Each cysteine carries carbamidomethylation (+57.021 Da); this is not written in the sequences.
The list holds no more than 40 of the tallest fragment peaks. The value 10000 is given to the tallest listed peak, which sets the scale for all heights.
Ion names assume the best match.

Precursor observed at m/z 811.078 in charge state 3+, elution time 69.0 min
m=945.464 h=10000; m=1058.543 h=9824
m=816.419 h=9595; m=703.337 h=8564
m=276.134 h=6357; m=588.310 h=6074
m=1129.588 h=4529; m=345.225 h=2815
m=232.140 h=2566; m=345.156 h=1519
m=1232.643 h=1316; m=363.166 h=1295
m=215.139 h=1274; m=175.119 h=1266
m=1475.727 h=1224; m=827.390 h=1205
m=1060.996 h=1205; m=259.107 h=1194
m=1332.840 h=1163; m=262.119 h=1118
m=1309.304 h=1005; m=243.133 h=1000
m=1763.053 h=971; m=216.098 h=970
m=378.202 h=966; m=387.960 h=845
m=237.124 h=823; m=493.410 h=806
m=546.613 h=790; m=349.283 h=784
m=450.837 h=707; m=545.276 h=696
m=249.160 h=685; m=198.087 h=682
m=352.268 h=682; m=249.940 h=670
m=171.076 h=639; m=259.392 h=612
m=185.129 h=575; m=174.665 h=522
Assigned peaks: 175.119 [y1 +R], 232.140 [y2 +G], 345.225 [y3 +L], 588.310 [y5 +NE], 703.337 [y6 +D], 816.419 [y7 +I], 945.464 [y8 +E], 1058.543 [y9 +L], 1129.588 [y10 +A], 276.134 [b2 +FQ], 363.166 [b3 +S], 827.390 [b7], 259.107 [b2-17], 345.156 [b3-18], 545.276 [b5-18], 185.129 [int(AL)], 198.087 [int(QS-18)], 215.139 [int(LT)], 216.098 [int(QS)], 243.133 [int(LE)], 262.119 [int(FN)], 378.202 [int(LTY)]
Interpretation: FQSSLTYIFNTALEIDNELGR
Confidence in the match: 0.99
Modified residues: none
Theoretical neutral mass: 2430.2067 Da
Backbone bonds with an ion: 12 of 20
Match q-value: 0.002
Precursor neutral mass: 2430.212 Da

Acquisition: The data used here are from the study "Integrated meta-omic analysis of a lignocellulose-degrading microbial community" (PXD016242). Enzyme used for proteolysis: trypsin. MS/MS on Q Exactive, fragmentation by HCD.